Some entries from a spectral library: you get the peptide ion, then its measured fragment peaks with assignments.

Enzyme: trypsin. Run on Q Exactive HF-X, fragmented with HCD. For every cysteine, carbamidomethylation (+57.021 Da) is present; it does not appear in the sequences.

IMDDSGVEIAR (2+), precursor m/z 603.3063
102.06	4	imm(E)
104.05	10	imm(M)
110.07	11	?
120.08	8	?
129.10	19	?
130.09	9	?
133.06	4	?
133.09	12	?
136.08	5	?
141.07	5	?
143.12	6	?
147.11	16	?
158.09	19	y1-NH3
169.14	68	?
171.15	12	?
175.12	14	y1
186.09	16	?
187.15	5	?
197.13	4	?
199.15	5	?
201.13	6	int VE-CO
215.14	7	?
217.14	90	a2
218.15	6	?
219.08	4	int MD-CO
229.12	7	int VE
242.15	5	?
244.10	10	?
245.13	17	b2
246.16	5	y2
247.08	5	int MD
288.21	8	?
313.19	4	?
343.17	5	?
358.17	8	?
359.24	8	y3
360.16	6	b3
362.10	4	int MDD
371.23	4	?
414.20	5	?
430.17	5	?
488.29	13	y4
511.77	9	?
547.29	9	?
552.28	4	?
572.78	5	?
585.30	9	?
587.37	6	?
644.38	19	y6
650.29	6	?
721.43	5	?
731.41	32	y7
740.39	5	?
763.38	5	?
836.46	11	?
846.44	28	y8
876.41	4	?
892.44	4	?
894.40	4	?
943.46	6	y9-H2O
961.47	100	y9
1006.47	10	?
1022.53	16	?
1092.51	31	y10
ID confidence: 0.99

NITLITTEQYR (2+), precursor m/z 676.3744
102.06	10	imm(E)
110.07	4	?
129.10	8	?
136.08	32	imm(Y)
147.11	5	?
175.12	3	y1
183.12	3	?
183.15	4	?
186.13	3	?
187.15	3	?
199.11	13	?
199.18	6	?
200.14	23	a2
204.14	20	?
207.12	8	?
211.15	4	?
215.14	4	?
227.11	30	?
228.14	10	b2
235.11	3	?
251.15	8	?
268.17	4	?
311.18	9	b3-H2O
317.22	5	?
329.19	4	b3
356.15	27	?
359.12	6	?
360.69	9	?
373.68	5	?
389.23	3	?
396.27	6	?
414.28	100	?
423.22	10	?
424.26	5	b4-H2O
427.19	9	?
487.74	4	?
502.73	6	?
513.35	15	?
538.25	8	?
552.26	10	?
587.78	6	?
593.32	6	?
602.32	11	?
614.40	26	?
619.79	4	?
621.31	5	?
649.30	40	?
720.38	11	?
748.37	74	?
777.46	26	?
781.38	4	?
797.39	12	y6
848.50	14	?
880.45	5	?
910.47	10	y7
974.47	18	?
977.54	9	?
1023.56	6	y8
1075.50	4	?
1101.52	4	?
1103.51	13	?
1106.59	4	?
1124.61	14	y9
1174.55	12	?
ID confidence: 0.99

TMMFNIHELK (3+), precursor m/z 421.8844
101.07	10	?
104.05	43	imm(M)
110.07	9	imm(H)
113.07	5	?
120.08	26	imm(F)
129.10	16	y1-H2O
130.09	11	y1-NH3
136.08	3	?
142.07	2	?
143.12	4	?
147.11	18	y1
157.10	100	?
157.14	3	?
171.11	3	?
173.13	3	?
175.12	2	?
185.17	3	?
187.09	16	?
199.18	3	?
201.13	3	?
205.10	64	a2
206.10	14	?
207.12	10	?
233.10	14	b2
235.10	11	int MM-CO
251.12	45	int MF-CO
260.20	12	y2
262.12	8	int FN
263.09	6	int MM
267.11	8	int HE
279.12	9	int MF
300.92	4	?
309.19	4	?
362.19	4	int IHE-H2O
365.20	5	int NIH
371.23	8	y3-H2O
372.20	3	?
372.73	7	?
377.22	4	y6 2+
380.20	8	int IHE
389.25	6	y3
393.16	9	int MFN
442.24	3	y7-NH3 2+
450.76	15	y7 2+
472.29	6	?
494.24	8	int NIHE
508.31	3	?
512.27	3	int FNIH
516.28	12	y8 2+
526.31	21	y4
571.36	2	?
607.33	4	?
609.37	6	?
639.39	11	y5
641.31	9	?
643.31	3	?
657.41	2	?
672.41	6	?
736.40	4	y6-NH3
753.43	29	y6
764.40	3	?
772.36	6	?
900.51	24	y7
911.47	3	?
ID confidence: 0.99

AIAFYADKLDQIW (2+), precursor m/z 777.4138
101.07	9	imm(Q)
120.08	21	imm(F)
129.10	6	?
136.08	16	imm(Y)
146.06	5	?
157.14	96	a2
159.09	20	imm(W)
185.13	100	b2
188.07	100	?
191.12	16	int AF-CO
205.10	68	y1
211.15	5	?
219.12	11	int AF
244.10	10	int DQ
256.17	83	b3
283.15	8	int FY-CO
287.18	5	?
300.93	9	?
311.14	5	int FY
318.19	28	y2
357.18	11	int LDQ
375.24	17	a4
382.18	14	int AFY
403.24	13	b4
453.22	14	int AFYA
470.27	4	int LDQI
478.24	5	int YADK
485.28	4	int KLDQ
524.26	5	?
538.31	5	a5
543.28	5	?
566.31	6	b5
591.32	5	?
598.37	8	?
600.31	6	?
671.34	15	?
696.35	5	?
706.35	7	?
713.39	11	?
752.37	4	b7
784.43	14	?
809.43	6	?
834.41	18	?
880.47	5	b8
917.49	10	y7
924.46	5	?
941.48	4	?
947.50	17	?
981.48	10	?
988.52	14	y8
993.56	9	b9
994.55	5	?
1033.50	6	?
1052.52	15	?
1094.56	7	?
1108.58	15	b10
1125.62	5	?
1151.59	16	y9
1165.60	8	?
1236.64	26	b11
1298.67	7	?
1299.65	5	?
1369.68	5	y11
1370.70	5	y11 13C
ID confidence: 0.99

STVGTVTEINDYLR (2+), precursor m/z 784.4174
104.05	9	?
129.10	8	?
130.09	6	?
147.11	12	?
157.06	9	?
157.14	10	?
171.08	8	b2-H2O
173.13	6	?
174.09	6	?
185.06	12	?
185.13	7	?
189.09	16	b2
201.13	5	?
202.08	100	?
230.15	6	?
240.10	6	?
240.14	9	int TVG-H2O
247.08	7	?
258.15	7	int TVG
270.15	18	b3-H2O
288.10	6	?
294.15	40	?
300.95	7	?
304.10	5	?
316.10	15	?
329.22	6	?
333.13	11	?
339.21	5	?
375.17	6	?
393.22	18	?
410.21	11	?
428.22	12	b5-H2O
430.27	14	?
431.13	9	?
448.16	8	?
451.27	10	y3
488.15	7	?
494.27	50	?
509.28	7	?
527.29	6	b6-H2O
541.22	6	?
543.36	7	?
559.23	5	?
587.22	6	?
607.35	21	?
656.44	5	?
680.35	14	y5
681.36	8	y12-H2O 2+
720.44	11	?
793.43	17	y6
848.50	7	?
899.53	17	?
922.47	16	y7
963.53	36	?
1023.52	67	y8
1055.63	8	?
1119.62	19	?
1122.59	29	y9
1170.64	10	?
1223.64	10	y10
1224.66	6	?
1234.65	17	?
1262.64	6	y11-H2O
1280.66	28	y11
ID confidence: 0.90

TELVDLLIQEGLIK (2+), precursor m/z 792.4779
104.05	5	?
120.08	8	?
129.10	7	y1-H2O
130.09	6	y1-NH3
133.09	5	?
136.08	10	?
147.11	18	y1
157.14	6	?
159.09	4	?
175.12	6	?
183.15	6	?
185.13	5	?
185.17	13	int LV-CO
203.11	28	a2
211.15	10	?
213.16	9	int LV
214.12	4	?
215.14	5	int EL-CO
217.14	5	?
231.10	100	b2
242.15	5	int IQ
243.14	4	int EL
260.20	10	y2
289.17	13	?
300.95	20	?
324.23	4	?
326.17	13	b3-H2O
328.19	14	int LVD
342.20	5	int ELV
344.19	69	b3
415.26	6	a4
416.99	6	?
430.31	17	y4
443.26	9	b4
459.21	5	?
510.30	5	?
540.27	8	b5-H2O
558.28	12	b5
559.36	12	y5
572.30	4	?
623.39	4	?
653.36	7	b6-H2O
654.39	6	?
670.39	10	y6-NH3
671.37	9	b6
687.41	25	y6
705.44	8	?
706.43	6	?
766.44	6	?
768.41	5	?
784.44	6	?
800.50	49	y7
833.49	6	?
882.49	5	?
913.59	37	y8
914.58	9	?
946.58	4	?
961.52	34	?
1026.67	19	y9
1141.70	56	y10
1240.77	28	y11
1241.75	10	?
1353.87	10	?
1354.84	7	?
ID confidence: 0.99